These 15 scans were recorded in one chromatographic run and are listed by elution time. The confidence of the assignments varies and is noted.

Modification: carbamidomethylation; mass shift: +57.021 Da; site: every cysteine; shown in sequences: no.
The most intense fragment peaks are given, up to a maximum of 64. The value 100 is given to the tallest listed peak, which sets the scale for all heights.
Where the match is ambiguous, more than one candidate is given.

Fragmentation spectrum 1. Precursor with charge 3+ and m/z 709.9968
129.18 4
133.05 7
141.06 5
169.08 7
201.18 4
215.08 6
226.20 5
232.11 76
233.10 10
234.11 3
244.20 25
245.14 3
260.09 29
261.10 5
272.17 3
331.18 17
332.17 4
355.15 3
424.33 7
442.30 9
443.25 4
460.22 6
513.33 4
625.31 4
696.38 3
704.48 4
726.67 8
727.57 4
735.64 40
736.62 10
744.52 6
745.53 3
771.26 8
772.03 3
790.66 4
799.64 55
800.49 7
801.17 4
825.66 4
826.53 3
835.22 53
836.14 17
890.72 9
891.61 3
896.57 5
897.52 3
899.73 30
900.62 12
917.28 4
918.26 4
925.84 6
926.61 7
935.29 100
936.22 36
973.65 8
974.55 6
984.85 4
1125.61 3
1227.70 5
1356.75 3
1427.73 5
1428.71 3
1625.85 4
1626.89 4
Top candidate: CVAEAGAPAGRN(deam)NDGSSAPTPK - tentative, 55%; or CVAEAGAPAGRNN(deam)DGSSAPTPK - tentative, 40%
Peaks accounted for (top candidate): 244.20 = y2, 442.30 = y4, 513.33 = y5, 744.52 = y8, 973.65 = y10, 735.64 = y15++, 799.64 = y17++, 835.22 = y18++, 899.73 = y19++, 935.29 = y20++, 260.09 = b2, 331.18 = b3, 460.22 = b4, 129.18 = y1-H2O, 226.20 = y2-H2O, 424.33 = y4-H2O, 890.72 = y19-H2O++, 133.05 = a1, 232.11 = a2, 443.25 = y4 isotope, 745.53 = y8 isotope, 974.55 = y10 isotope

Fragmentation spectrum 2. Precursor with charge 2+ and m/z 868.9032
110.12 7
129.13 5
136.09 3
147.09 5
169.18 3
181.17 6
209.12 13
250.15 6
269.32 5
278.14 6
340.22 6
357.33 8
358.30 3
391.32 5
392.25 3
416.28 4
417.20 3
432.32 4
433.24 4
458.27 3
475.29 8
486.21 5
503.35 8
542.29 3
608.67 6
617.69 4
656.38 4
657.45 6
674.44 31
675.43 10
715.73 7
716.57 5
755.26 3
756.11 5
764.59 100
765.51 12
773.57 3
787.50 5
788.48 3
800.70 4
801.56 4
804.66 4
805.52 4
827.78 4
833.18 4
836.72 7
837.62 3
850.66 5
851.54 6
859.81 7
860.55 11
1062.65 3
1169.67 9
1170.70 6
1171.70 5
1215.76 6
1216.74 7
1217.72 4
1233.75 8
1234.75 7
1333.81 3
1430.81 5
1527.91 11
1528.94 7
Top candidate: APGNYPEM(ox)SVPGSAGSAK isolated at M+1 - firm, 99%
Source protein: Nucleoside transporter protein (TGME49_233130, A0A125YYW5)
Peaks accounted for: 147.09 = y1, 674.44 = y8, 773.57 = y9, 860.55 = y10, 1233.75 = y13, 756.11 = y15++, 833.18 = y17++, 169.18 = b2, 340.22 = b4, 503.35 = b5, 1062.65 = b10, 129.13 = y1-H2O, 416.28 = y5-NH3, 656.38 = y8-H2O, 657.45 = y8-NH3, 1215.76 = y13-H2O, 209.12 = b3-NH3, 486.21 = b5-NH3, 475.29 = a5, 136.09 = imm. Y, 675.43 = y8 isotope, 1234.75 = y13 isotope

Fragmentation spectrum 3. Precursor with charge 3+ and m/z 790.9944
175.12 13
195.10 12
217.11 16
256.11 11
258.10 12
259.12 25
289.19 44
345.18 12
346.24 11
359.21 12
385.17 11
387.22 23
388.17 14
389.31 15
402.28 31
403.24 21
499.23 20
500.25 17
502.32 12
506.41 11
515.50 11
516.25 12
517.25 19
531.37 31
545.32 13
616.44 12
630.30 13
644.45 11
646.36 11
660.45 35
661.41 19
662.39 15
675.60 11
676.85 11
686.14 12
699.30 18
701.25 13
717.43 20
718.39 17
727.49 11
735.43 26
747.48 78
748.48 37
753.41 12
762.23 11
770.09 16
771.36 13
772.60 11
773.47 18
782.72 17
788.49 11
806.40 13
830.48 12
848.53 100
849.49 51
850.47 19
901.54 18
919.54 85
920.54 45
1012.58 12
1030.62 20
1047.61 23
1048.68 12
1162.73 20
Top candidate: EM(ox)QENSAEGDTDQATSEELGGR isolated at M+1 - firm, 99%
Source protein: Uncharacterized protein (TGME49_239087, A0A125YZ59)
Peaks accounted for: 175.12 = y1, 289.19 = y3, 402.28 = y4, 531.37 = y5, 660.45 = y6, 747.48 = y7, 848.53 = y8, 919.54 = y9, 1047.61 = y10, 1162.73 = y11, 735.43 = b6, 806.40 = b7, 762.23 = b14++, 830.48 = y8-H2O, 901.54 = y9-H2O, 1030.62 = y10-NH3, 387.22 = b3-H2O, 516.25 = b4-H2O, 517.25 = b4-NH3, 630.30 = b5-H2O, 717.43 = b13-H2O++ or b6-H2O, 661.41 = y6 isotope, 748.48 = y7 isotope, 849.49 = y8 isotope, 1048.68 = y10 isotope

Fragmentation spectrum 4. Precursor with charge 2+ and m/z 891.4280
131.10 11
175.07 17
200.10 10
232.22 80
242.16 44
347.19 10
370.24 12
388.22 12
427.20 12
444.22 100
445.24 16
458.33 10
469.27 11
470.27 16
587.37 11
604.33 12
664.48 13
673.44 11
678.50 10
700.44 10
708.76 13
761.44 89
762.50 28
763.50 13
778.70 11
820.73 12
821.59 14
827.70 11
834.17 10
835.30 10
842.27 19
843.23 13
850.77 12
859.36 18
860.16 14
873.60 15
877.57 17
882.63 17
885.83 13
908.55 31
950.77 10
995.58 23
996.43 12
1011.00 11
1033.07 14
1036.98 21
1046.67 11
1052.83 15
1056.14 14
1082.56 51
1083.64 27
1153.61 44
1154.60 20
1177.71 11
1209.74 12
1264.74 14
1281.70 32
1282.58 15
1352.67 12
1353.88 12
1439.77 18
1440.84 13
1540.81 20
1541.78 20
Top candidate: IQTSAQASSFPGYPN(deam)GR - firm, 99%
Source protein: KH domain protein (TGME49_280370, S8GMW2)
Peaks accounted for: 175.07 = y1, 232.22 = y2, 347.19 = y3, 444.22 = y4, 664.48 = y6, 761.44 = y7, 908.55 = y8, 995.58 = y9, 1082.56 = y10, 1153.61 = y11, 1281.70 = y12, 1352.67 = y13, 1439.77 = y14, 1540.81 = y15, 242.16 = b2, 700.44 = b7, 427.20 = y4-NH3, 882.63 = precursor-H2O++, 445.24 = y4 isotope, 762.50 = y7 isotope, 996.43 = y9 isotope, 1083.64 = y10 isotope, 1154.60 = y11 isotope, 1282.58 = y12 isotope, 1440.84 = y14 isotope, 1541.78 = y15 isotope

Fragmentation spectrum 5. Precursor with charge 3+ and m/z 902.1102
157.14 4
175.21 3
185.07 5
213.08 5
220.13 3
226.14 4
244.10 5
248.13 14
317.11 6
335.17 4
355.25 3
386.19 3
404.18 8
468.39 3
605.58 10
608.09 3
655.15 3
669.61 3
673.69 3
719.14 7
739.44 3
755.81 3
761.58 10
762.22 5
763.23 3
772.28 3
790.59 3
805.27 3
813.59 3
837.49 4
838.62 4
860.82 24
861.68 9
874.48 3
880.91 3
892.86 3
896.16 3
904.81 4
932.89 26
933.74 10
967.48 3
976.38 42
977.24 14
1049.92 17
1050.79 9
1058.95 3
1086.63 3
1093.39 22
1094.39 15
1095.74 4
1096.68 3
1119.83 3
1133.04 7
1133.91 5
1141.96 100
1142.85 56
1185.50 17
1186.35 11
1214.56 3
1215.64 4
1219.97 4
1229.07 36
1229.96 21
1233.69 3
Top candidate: SCSSPSFSGSPSVVQPQ(deam)TSTPLPGRR - tentative, 50%; or SCSSPSFSGSPSVVQ(deam)PQTSTPLPGRR - speculative, 30%; or SCSSPSFSGSPSVVQPQTSTPLPGRR isolated at M+1 - speculative, 10%
Source protein: Uncharacterized protein (TGME49_220370, S8F8Q9)
Peaks accounted for (top candidate): 175.21 = y1, 932.89 = y18++, 976.38 = y19++, 1049.92 = y20++, 1093.39 = y21++, 1141.96 = y22++, 1185.50 = y23++, 1229.07 = y24++, 248.13 = b2, 335.17 = b3, 317.11 = b3-H2O, 404.18 = b4-H2O, 220.13 = a2, 860.82 = b17++ or y16++

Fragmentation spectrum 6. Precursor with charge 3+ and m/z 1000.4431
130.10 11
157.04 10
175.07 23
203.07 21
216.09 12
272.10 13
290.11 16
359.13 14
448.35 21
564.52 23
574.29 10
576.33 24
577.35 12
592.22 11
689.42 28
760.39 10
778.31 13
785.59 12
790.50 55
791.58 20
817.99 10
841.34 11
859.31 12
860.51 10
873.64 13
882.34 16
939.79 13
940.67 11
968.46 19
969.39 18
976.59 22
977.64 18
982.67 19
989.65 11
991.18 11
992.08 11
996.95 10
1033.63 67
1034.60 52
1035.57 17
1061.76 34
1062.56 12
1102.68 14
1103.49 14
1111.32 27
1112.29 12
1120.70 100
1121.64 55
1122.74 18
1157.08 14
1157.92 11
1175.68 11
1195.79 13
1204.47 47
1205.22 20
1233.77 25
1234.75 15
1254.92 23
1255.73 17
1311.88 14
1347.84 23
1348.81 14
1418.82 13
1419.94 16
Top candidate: SDSSNTGEVEDDKSEANLSGWTLQSGER isolated at M+1 - good, 95%
Source protein: DEAD/DEAH box helicase domain-containing protein (TGME49_208842, S8GUT9)
Peaks accounted for: 448.35 = y4, 576.33 = y5, 689.42 = y6, 790.50 = y7, 976.59 = y8, 1033.63 = y9, 1120.70 = y10, 1233.77 = y11, 1347.84 = y12, 1418.82 = y13, 882.34 = y16++, 939.79 = y17++, 996.95 = y18++, 1061.76 = y19++, 1111.32 = y20++, 1175.68 = y21++, 1204.47 = y22++, 1254.92 = y23++, 1311.88 = y24++, 203.07 = b2, 290.11 = b3, 592.22 = b6, 778.31 = b8, 272.10 = b3-H2O, 359.13 = b4-H2O, 574.29 = b6-H2O, 760.39 = b8-H2O, 1103.49 = b11-H2O, 577.35 = y5 isotope, 791.58 = y7 isotope, 1034.60 = y9 isotope, 1121.64 = y10 isotope, 1234.75 = y11 isotope, 1348.81 = y12 isotope

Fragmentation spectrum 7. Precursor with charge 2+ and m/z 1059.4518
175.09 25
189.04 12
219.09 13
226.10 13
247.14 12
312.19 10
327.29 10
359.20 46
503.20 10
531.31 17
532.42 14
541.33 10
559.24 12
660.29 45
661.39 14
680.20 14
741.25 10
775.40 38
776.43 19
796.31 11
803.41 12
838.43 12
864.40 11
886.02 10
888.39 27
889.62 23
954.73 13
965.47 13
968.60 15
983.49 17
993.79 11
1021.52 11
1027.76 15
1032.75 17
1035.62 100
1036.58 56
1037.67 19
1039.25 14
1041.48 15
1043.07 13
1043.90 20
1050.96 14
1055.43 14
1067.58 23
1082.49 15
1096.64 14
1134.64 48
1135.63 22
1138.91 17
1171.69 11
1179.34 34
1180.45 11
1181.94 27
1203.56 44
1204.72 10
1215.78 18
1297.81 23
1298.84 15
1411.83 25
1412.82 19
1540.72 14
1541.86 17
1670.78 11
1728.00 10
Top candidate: TSDSGEENYVFLDEGDSPR isolated at M+1 - firm, 99%
Source protein: Protoporphyrinogen oxidase (TGME49_272490, S8G9Y6)
Peaks accounted for: 175.09 = y1, 359.20 = y3, 531.31 = y5, 660.29 = y6, 775.40 = y7, 888.39 = y8, 1035.62 = y9, 1134.64 = y10, 1297.81 = y11, 1411.83 = y12, 1540.72 = y13, 189.04 = b2, 983.49 = b9, 1082.49 = b10, 559.24 = b6-H2O, 803.41 = b8-NH3, 661.39 = y6 isotope, 776.43 = y7 isotope, 1036.58 = y9 isotope, 1135.63 = y10 isotope, 1298.84 = y11 isotope, 1412.82 = y12 isotope

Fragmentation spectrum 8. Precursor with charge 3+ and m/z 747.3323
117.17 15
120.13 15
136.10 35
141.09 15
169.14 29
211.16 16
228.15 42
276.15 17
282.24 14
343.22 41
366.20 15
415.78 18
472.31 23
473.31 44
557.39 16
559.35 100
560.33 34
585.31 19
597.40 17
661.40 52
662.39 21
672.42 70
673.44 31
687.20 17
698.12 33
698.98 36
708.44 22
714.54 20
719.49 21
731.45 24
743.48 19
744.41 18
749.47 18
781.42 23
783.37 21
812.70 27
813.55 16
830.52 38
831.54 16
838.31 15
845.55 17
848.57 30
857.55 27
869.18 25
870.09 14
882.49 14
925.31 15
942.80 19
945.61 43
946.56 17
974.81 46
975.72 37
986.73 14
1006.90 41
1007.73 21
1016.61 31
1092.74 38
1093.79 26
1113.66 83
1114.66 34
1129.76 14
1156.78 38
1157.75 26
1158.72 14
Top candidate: GDPPAFSEDSSYENALSEPAR isolated at M+1 - firm, 99%
Source protein: Protein kinase (TGME49_231070, S8F667)
Peaks accounted for: 343.22 = y3, 472.31 = y4, 559.35 = y5, 672.42 = y6, 743.48 = y7, 857.55 = y8, 585.31 = b6, 228.15 = y2-H2O, 783.37 = b8-H2O, 120.13 = imm. F, 136.10 = imm. Y, 560.33 = y5 isotope, 673.44 = y6 isotope

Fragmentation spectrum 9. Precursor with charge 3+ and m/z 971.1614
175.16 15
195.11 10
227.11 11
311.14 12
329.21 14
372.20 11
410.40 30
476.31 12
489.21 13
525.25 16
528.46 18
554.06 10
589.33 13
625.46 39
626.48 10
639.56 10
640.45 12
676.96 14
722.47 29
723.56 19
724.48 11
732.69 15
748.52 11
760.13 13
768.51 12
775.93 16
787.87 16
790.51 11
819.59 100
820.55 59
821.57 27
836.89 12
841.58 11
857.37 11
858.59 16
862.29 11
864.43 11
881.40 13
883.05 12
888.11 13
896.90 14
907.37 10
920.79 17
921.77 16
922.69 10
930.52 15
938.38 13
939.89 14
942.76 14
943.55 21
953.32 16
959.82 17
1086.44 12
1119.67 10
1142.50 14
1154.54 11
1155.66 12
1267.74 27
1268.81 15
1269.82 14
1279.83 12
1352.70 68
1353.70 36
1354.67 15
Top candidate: EYVDQLGHPDIPELNAAQTPPPPGVGAK isolated at M+1 - good, 90%
Source protein: RNA recognition motif-containing protein (TGME49_240070, A0A125YPU0)
Peaks accounted for: 528.46 = y6, 625.46 = y7, 722.47 = y8, 819.59 = y9, 410.40 = y9++, 1119.67 = y12, 748.52 = b6, 1154.54 = b10, 1267.74 = b11, 626.48 = y7 isotope, 820.55 = y9 isotope, 1268.81 = b11 isotope

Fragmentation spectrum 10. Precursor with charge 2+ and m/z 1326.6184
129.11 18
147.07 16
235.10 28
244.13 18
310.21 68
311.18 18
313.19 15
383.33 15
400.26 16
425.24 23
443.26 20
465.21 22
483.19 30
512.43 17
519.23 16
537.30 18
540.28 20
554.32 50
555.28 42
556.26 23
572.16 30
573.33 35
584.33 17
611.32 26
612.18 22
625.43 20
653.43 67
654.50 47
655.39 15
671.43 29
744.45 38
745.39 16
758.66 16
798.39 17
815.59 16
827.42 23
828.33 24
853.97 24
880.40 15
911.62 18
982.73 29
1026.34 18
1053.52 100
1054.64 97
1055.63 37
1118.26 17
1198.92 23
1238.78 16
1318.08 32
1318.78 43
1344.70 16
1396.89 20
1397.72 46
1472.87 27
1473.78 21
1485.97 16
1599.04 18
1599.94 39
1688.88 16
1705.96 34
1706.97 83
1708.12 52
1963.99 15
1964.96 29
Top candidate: ENSSTAVGSIPHFSALPESEWDYK isolated at M+1 - good, 90%
Source protein: Alpha-carbonic anhydrase domain-containing protein (TGME49_297070, S8FBC4)
Peaks accounted for: 147.07 = y1, 310.21 = y2, 425.24 = y3, 611.32 = y4, 827.42 = y6, 1053.52 = y8, 1705.96 = y14, 244.13 = b2, 519.23 = b5, 1485.97 = b15, 1599.04 = b16, 129.11 = y1-H2O, 1688.88 = y14-NH3, 313.19 = b3-H2O, 400.26 = b4-H2O, 572.16 = b6-H2O, 573.33 = b6-NH3, 671.43 = b7-H2O, 815.59 = b9-H2O, 1026.34 = b11-NH3, 1396.89 = b14-H2O, 1397.72 = b14-NH3, 1318.08 = precursor-NH3++

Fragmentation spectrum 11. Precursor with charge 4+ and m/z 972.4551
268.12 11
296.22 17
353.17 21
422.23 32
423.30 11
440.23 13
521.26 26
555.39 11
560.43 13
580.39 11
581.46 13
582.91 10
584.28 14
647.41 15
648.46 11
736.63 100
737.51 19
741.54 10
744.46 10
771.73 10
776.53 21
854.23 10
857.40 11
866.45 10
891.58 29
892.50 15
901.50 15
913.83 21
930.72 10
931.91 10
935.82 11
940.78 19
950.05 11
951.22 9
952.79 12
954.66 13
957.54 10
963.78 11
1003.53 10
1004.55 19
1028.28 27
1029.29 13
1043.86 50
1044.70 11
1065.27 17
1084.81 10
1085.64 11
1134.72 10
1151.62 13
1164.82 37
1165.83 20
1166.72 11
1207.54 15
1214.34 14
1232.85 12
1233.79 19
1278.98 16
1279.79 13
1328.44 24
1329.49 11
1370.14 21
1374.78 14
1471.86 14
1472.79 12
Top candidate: QAIGSVDSPCSEVEVCLPKDENPPLCLDESGQISR isolated at M+1 - good, 85%
Source protein: Micronemal protein 1 (MIC1, O00834)
Peaks accounted for: 560.43 = y5, 647.41 = y6, 776.53 = y7, 891.58 = y8, 1004.55 = y9, 582.91 = y10++, 1374.78 = y12, 1471.86 = y13, 736.63 = y13++, 1028.28 = y18++, 1084.81 = y19++, 1164.82 = y20++, 1214.34 = y21++, 1278.98 = y22++, 1328.44 = y23++, 1043.86 = y27+++, 892.50 = y8 isotope, 1472.79 = y13 isotope

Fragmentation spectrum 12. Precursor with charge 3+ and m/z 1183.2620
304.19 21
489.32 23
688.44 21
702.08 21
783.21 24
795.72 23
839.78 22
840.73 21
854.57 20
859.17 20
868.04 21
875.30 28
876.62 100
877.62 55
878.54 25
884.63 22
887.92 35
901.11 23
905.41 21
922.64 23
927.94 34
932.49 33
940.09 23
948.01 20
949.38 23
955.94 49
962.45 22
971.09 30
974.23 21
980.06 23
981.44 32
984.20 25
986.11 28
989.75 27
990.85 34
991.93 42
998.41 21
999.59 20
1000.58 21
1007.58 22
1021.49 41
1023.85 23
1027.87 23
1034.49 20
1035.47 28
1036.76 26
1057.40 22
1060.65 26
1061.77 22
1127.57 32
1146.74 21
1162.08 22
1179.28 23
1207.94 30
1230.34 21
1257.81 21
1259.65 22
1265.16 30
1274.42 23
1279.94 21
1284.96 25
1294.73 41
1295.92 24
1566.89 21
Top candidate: FRPLGPM(ox)EGGLSGSYLSSGASNASFALPEVYIQK isolated at M+1 - good, 90%
Source protein: Nucleoporin autopeptidase (TGME49_259640, A0A125YI50)
Peaks accounted for: 876.62 = y7, 989.75 = y8, 1060.65 = y9, 1207.94 = y10, 1294.73 = y11, 1566.89 = y14, 991.93 = y19++, 304.19 = b2, 702.08 = b14++, 955.94 = b19++, 1034.49 = b21++, 1279.94 = b26++, 877.62 = y7 isotope, 1061.77 = y9 isotope, 1295.92 = y11 isotope

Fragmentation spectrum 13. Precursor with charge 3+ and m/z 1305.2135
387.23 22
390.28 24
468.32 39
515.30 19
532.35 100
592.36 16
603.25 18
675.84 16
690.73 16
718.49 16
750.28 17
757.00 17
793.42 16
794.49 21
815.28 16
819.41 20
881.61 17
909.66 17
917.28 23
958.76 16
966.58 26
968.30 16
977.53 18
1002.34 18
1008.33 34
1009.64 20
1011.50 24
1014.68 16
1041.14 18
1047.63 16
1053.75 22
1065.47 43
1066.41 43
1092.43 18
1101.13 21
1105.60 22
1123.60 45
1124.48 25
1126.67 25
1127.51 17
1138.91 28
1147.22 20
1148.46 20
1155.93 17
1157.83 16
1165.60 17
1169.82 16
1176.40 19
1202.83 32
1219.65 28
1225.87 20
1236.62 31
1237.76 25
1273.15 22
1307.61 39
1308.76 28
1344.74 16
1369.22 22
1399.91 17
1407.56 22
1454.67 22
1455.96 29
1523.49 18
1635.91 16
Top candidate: SHNDAFM(ox)FVCSSNDGSALQCDVFALDNTNSSDGWK isolated at M+1 - good, 90%
Source protein: MIC2-associated protein M2AP (TGME49_214940, S8GDJ1)
Peaks accounted for: 390.28 = y3, 592.36 = y5, 793.42 = y7, 1008.33 = y9, 1123.60 = y10, 1236.62 = y11, 1307.61 = y12, 1454.67 = y13, 1344.74 = y25++, 819.41 = b7, 1065.47 = b9, 1124.48 = y10 isotope, 1237.76 = y11 isotope, 1308.76 = y12 isotope

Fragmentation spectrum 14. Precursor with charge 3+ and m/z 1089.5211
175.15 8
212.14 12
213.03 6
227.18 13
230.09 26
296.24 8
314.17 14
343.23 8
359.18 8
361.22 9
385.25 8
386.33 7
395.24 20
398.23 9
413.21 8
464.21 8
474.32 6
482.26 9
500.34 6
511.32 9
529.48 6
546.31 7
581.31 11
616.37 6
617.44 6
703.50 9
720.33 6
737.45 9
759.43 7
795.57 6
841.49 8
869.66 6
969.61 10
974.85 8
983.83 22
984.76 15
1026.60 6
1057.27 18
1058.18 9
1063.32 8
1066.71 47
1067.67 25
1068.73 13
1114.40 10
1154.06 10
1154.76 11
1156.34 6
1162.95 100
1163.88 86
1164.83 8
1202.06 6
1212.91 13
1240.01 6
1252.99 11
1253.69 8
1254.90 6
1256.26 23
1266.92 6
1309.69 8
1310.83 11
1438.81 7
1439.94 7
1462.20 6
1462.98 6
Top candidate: DNLPESVSVPN(deam)FPTSLEEGWPEHSAAIADR isolated at M+1 - fair, 80%; or DNLPESVSVPNFPTSLEEGWPEHSAAIADR isolated at M+2 - speculative, 10%
Source protein: Kinesin motor domain-containing protein (TGME49_319710, S8FCV8)
Peaks accounted for (top candidate): 175.15 = y1, 361.22 = y3, 474.32 = y4, 616.37 = y6, 703.50 = y7, 969.61 = y9, 1066.71 = y10, 1309.69 = y12, 1438.81 = y13, 983.83 = y18++, 1057.27 = y19++, 1114.40 = y20++, 1162.95 = y21++, 1212.91 = y22++, 1256.26 = y23++, 1462.20 = y27++, 230.09 = b2, 212.14 = b2-H2O, 737.45 = b7-H2O, 1067.67 = y10 isotope, 1439.94 = y13 isotope

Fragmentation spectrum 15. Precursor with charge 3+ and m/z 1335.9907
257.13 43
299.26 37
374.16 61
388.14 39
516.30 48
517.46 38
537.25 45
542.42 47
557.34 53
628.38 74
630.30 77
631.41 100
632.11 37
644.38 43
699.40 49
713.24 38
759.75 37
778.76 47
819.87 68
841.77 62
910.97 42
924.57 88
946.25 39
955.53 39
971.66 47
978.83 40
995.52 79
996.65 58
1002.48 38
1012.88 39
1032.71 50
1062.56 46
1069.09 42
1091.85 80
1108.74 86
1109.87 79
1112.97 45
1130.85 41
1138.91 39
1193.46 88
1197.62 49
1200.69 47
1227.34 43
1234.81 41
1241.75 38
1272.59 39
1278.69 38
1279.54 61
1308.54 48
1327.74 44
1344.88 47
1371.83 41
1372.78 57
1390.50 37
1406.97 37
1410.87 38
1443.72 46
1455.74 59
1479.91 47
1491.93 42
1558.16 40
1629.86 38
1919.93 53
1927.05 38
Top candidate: AAACAAQFDRPLVNAAAAGVDTEAGQAVQALAYDEELQK isolated at M+2 - good, 90%
Source protein: Transmembrane protein (TGME49_292360, S8F0K6)
Peaks accounted for: 388.14 = y3, 924.57 = y7, 995.52 = y8, 1108.74 = y9, 1406.97 = y12, 374.16 = b4, 516.30 = b6, 644.38 = b7, 1062.56 = b10, 1272.59 = b12, 1371.83 = b13, 257.13 = y2-H2O, 996.65 = y8 isotope

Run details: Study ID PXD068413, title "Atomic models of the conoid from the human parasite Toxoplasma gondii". The biological material was derived from Toxoplasma gondii. Cryo-EM structures of the Toxoplasma gondii conoid complexes were determined and conoid proteins identified. Proteomics of isolated conoid preparations (gel-separated, pooled sections) supported protein identification; a single run is deposited. The sample was digested using trypsin. The experiment used Orbitrap Eclipse as its mass spectrometer. MS2 resolution: low (0.5 m/z tolerance).